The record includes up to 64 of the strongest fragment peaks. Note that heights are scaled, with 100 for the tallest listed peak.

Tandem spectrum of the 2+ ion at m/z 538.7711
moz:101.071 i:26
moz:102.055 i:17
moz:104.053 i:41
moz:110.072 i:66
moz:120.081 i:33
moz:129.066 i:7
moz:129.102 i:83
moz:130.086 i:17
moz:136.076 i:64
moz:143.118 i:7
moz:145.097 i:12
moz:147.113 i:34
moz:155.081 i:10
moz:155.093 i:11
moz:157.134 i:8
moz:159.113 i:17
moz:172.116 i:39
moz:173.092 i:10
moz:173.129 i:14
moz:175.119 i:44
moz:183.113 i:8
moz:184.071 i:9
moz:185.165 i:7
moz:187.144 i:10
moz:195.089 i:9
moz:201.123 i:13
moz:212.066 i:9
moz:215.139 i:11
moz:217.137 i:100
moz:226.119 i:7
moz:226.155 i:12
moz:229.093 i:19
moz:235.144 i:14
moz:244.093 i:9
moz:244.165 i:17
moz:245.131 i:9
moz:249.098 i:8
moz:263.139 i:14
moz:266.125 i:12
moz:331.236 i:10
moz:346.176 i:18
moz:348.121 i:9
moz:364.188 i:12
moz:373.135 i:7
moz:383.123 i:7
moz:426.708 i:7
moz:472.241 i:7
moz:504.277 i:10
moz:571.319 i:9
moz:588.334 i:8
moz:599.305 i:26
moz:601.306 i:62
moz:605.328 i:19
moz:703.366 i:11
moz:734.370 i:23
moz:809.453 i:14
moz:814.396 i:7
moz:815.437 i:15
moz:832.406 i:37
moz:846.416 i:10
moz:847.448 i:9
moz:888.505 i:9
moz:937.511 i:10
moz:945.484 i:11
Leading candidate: MIEDQEALK [highly likely, 95%]
Modifications: none | Molecular formula: C45H77N11O17S | Calculated monoisotopic mass: 1075.5220 Da | Error: +5.3 ppm | Cleavages seen: 6 of 8 | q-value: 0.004 | From protein: Polyadenylate-binding protein (pAbp, P21187) | Protein positions: 606-614 | Taxon: Drosophila melanogaster | Termini: one end was not made by the enzyme
Peak identities:
101.07: imm(Q)
102.06: imm(E)
104.05: imm(M)
129.10: y(1)-18
130.09: y(1)-17
147.11: y(1)
217.14: a(2)
245.13: b(2)
331.24: y(3)
346.18: a(3)
373.14: internal-EDQ
588.33: y(5)
703.37: y(6)
814.40: y(7)-18
832.41: y(7)
945.48: y(8)

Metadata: The sample was taken from Drosophila melanogaster. Proteins were proteolysed with trypsin. Data were collected with HCD fragmentation on Q Exactive HF.